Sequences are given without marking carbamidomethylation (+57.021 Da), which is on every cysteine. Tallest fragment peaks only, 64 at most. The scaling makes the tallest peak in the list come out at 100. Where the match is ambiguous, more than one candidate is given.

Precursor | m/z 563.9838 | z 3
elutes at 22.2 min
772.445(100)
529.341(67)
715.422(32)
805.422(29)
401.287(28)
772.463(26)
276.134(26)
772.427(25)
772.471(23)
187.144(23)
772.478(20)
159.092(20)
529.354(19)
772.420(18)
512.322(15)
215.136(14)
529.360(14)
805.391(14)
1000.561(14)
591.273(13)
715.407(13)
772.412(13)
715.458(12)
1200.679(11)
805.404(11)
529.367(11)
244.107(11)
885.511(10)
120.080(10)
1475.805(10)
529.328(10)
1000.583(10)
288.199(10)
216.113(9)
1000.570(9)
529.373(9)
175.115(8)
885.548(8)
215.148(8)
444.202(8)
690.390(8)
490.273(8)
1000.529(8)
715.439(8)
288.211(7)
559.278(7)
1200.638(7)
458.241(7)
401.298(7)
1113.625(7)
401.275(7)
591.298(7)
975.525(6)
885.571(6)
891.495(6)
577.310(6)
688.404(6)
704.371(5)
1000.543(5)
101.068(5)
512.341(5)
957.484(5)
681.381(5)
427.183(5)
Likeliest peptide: TIFQSLDIGWQLLR [99%]
Modified residues: none
Precursor mass error: +2.7 ppm
Intensity explained: 51%
Cleavages seen: 11 of 13
Protein match: Vacuolar proton pump subunit B (A0A0K0ESL1)
Protein positions: 456-469
Species: Strongyloides stercoralis
Interpreted peaks:
  772.445 y6
  529.341 y4
  715.422 y5
  401.287 y3
  276.134 int FQ
  187.144 a2
  159.092 imm W
  512.322 y4-NH3
  215.136 b2
  1000.561 y8
  1200.679 y10
  805.404 b7
  244.107 int GW
  120.080 imm F
  1475.805 y12
  288.199 y2
  216.113 int GW-CO
  175.115 y1
  690.390 b6
  490.273 b4
  559.278 b5-H2O
  1113.625 y9
  975.525 b9

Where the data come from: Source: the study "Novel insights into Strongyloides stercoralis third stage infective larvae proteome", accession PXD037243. Species sampled: Strongyloides stercoralis. Experimental condition: material: infective third-stage larvae (iL3); time: 3 days agar plate culture; extract: RapiGest SF in TEAB lysate, tryptic digest. The proteins were cleaved with trypsin. Mass spectrometer used: TripleTOF 5600.